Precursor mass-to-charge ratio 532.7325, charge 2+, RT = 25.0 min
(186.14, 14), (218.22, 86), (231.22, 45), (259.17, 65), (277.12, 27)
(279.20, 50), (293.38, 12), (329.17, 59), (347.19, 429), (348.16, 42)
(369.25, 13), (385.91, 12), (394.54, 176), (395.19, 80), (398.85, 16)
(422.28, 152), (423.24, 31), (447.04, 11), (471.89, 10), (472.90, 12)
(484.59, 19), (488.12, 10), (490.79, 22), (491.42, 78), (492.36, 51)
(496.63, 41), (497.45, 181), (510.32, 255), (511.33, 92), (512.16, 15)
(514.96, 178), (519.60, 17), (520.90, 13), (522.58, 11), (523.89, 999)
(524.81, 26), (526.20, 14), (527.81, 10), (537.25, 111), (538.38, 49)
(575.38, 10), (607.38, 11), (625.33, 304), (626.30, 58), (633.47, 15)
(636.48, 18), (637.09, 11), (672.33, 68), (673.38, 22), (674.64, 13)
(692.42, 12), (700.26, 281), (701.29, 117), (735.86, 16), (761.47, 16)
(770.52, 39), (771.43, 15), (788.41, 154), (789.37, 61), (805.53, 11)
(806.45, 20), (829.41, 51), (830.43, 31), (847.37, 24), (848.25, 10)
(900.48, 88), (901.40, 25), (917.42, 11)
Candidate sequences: {"EFYDYEAK": "confident"}
Modifications: none
Elemental formula: C50H65N9O17
Calculated monoisotopic mass: 1063.4498 Da
Protein: D-alanine--D-alanine ligase (ddl, A0A6N2Z8H5)
Species: Eubacterium limosum
Precursor neutral mass: 1063.450 Da
Residues the ladder does not order: E1-F2, A7-K8
Identified fragments:
y(2)	218.22
y(3)	347.19
y(4)	510.32
y(5)	625.33
y(6)	788.41
y(6)²⁺	394.54
b(2)	277.12
b(6)	847.37
y(3)-H2O	329.17
y(6)-H2O	770.52
b(2)-H2O	259.17
b(3)-H2O	422.28
b(4)-H2O	537.25
b(5)-H2O	700.26
b(6)-H2O	829.41
b(7)-H2O	900.48
prec-H2O²⁺	523.89
y(4)+i	511.33
b(4)-H2O+i	538.38
y(5)+i	626.30
b(5)-H2O+i	701.29
y(6)+i	789.37
b(6)-H2O+i	830.43
b(6)+i	848.25

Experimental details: The specimen is from Eubacterium limosum. Conditions of this sample: strain: ATCC 8486; genome: CP019962.1; material: cells; treatment: gamma-butyrobetaine as growth substrate; dose: 50 mM; medium: defined anaerobic low salt medium. Cleaved with trypsin. MS used: Orbitrap Fusion. Expect fragment mass errors of up to 0.5 m/z.